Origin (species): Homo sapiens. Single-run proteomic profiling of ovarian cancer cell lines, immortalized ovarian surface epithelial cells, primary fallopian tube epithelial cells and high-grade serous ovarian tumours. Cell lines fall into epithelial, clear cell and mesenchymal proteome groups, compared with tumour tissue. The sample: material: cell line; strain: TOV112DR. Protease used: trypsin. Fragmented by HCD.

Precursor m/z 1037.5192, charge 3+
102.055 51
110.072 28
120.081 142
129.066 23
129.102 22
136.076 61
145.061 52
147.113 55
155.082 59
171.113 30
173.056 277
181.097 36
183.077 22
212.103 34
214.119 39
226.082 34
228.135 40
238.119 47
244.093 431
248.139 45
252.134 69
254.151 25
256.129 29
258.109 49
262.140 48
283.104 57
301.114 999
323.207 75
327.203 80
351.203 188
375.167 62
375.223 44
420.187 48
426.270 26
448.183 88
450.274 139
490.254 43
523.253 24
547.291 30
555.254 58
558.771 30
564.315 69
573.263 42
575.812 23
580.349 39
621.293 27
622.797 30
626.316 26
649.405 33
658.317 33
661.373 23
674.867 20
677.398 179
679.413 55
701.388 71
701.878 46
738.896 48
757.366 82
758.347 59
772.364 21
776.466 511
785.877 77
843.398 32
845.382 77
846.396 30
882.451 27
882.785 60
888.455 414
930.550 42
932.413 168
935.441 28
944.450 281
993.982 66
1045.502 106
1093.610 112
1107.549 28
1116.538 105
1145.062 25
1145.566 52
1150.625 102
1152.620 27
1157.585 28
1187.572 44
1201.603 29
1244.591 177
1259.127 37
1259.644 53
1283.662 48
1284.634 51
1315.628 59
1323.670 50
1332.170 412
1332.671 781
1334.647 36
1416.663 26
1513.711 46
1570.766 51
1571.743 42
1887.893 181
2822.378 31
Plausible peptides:
#1 [Carbamyl]-EAGFPPGVVNIVPGYGPTAGAAISSHMDIDK (very strong, 99%)
Error: +5.7 ppm; Share of listed intensity explained: 71%; Source protein: Aldehyde dehydrogenase 1A1 (ALDH1A1, P00352); Protein positions: 211-241; Species: Homo sapiens
Ion assignments:
- y1 +K, 147.113
- y2 +D, 262.140
- y3 +I, 375.223
- y4 +D, 490.254
- y5 +M, 621.293
- y6 +H, 758.347
- y7 +S, 845.382
- y8 +S, 932.413
- y9 +I, 1045.502
- y9(2+), 523.253
- y10 +A, 1116.538
- y10(2+), 558.771
- y11 +A, 1187.572
- y12 +G, 1244.591
- y12(2+), 622.797
- y13 +A, 1315.628
- y13(2+), 658.317
- y14 +T, 1416.663
- y15(2+) +P, 757.366
- y16 +G, 1570.766
- y16(2+), 785.877
- y19 +PGY, 1887.893
- y19(2+), 944.450
- y20(2+) +V, 993.982
- y22(2+) +NI, 1107.549
- y26(2+), 1283.662
- y27(2+) +P, 1332.170
- b1 +[Carbamyl]-E, 173.056
- b2 +A, 244.093
- b3 +G, 301.114
- b4 +F, 448.183
- y1-H2O, 129.102
- y19-H2O(2+), 935.441
- y27-NH3(2+), 1323.670
- b2-H2O, 226.082
- b3-H2O, 283.104
- a1, 145.061
- a4, 420.187
- int(AG), 129.066
- int(PG), 155.082
- int(VN), 214.119
- int(NI), 228.135
- int(GPT-H2O), 238.119
- int(PPG), 252.134
- int(PGV), 254.151
- int(GPT), 256.129
- int(VNI), 327.203
- int(PPGV), 351.203
- int(PGYG), 375.167
- int(VVNI), 426.270
- int(PPGVV), 450.274
- int(PPGVVN), 564.315
- int(PGYGPT), 573.263
- int(PGVVNI), 580.349
- immonium E, 102.055
- immonium H, 110.072
- immonium F, 120.081
- immonium Y, 136.076
- y27(2+) isotope, 1332.671